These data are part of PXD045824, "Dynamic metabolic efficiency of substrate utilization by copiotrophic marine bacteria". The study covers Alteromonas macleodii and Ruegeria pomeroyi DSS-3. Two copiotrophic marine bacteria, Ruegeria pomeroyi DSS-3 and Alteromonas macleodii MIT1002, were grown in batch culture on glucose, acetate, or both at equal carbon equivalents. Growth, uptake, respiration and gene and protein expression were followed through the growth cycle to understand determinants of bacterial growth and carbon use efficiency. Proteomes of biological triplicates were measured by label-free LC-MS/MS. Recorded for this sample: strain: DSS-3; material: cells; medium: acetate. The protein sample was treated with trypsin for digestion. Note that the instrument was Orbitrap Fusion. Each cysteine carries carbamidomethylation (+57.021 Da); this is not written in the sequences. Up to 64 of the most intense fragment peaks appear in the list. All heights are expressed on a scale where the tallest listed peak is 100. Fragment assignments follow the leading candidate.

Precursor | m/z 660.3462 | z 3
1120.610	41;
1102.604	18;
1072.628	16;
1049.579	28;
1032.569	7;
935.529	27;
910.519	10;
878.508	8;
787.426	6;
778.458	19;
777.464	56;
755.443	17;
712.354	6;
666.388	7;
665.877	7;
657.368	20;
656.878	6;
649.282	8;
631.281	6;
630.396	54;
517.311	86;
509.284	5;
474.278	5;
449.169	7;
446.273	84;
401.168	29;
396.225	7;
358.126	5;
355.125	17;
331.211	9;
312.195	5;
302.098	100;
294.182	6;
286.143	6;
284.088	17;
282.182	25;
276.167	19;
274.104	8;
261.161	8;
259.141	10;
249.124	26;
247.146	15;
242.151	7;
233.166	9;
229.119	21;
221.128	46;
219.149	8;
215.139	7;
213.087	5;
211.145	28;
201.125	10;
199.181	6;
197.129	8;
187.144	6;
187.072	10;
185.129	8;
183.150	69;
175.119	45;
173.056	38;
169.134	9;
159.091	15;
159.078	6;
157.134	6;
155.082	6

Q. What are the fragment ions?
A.
m/z 157.134: int. IA-CO
m/z 159.078: int. GT
m/z 173.056: b2
m/z 175.119: y1
m/z 183.150: int. PI-CO
m/z 185.129: int. IA
m/z 187.072: int. GE
m/z 187.144: int. IT-CO
m/z 197.129: int. IT-H2O
m/z 201.125: int. EV-CO
m/z 211.145: int. PI
m/z 215.139: int. IT
m/z 219.149: int. VF-CO
m/z 221.128: int. FT-CO
m/z 229.119: int. EV
m/z 233.166: int. FL-CO
m/z 242.151: int. LAG
m/z 247.146: int. VF
m/z 249.124: int. FT
m/z 259.141: y2-NH3
m/z 261.161: int. FL
m/z 274.104: a3
m/z 276.167: y2
m/z 282.182: int. PIA
m/z 284.088: b3-H2O
m/z 294.182: int. TPI-H2O
m/z 302.098: b3
m/z 312.195: int. TPI
m/z 396.225: int. PIAN
m/z 401.168: b4
m/z 446.273: y4
m/z 517.311: y5
m/z 630.396: y6
m/z 631.281: b6-H2O
m/z 649.282: b6
m/z 656.878: y13-H2O++
m/z 657.368: y13-NH3++
m/z 665.877: y13++
m/z 777.464: y7
m/z 878.508: y8
m/z 935.529: y9
m/z 1049.579: y10
m/z 1102.604: y11-H2O
m/z 1120.610: y11

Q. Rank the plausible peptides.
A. DGEVFTPIANGTFLAGITR
Chance of being right: 99%

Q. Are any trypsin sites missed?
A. No.

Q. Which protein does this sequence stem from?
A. Probable branched-chain-amino-acid aminotransferase (SPO0388, Q5LXH5, Ruegeria pomeroyi), residues 198 to 216.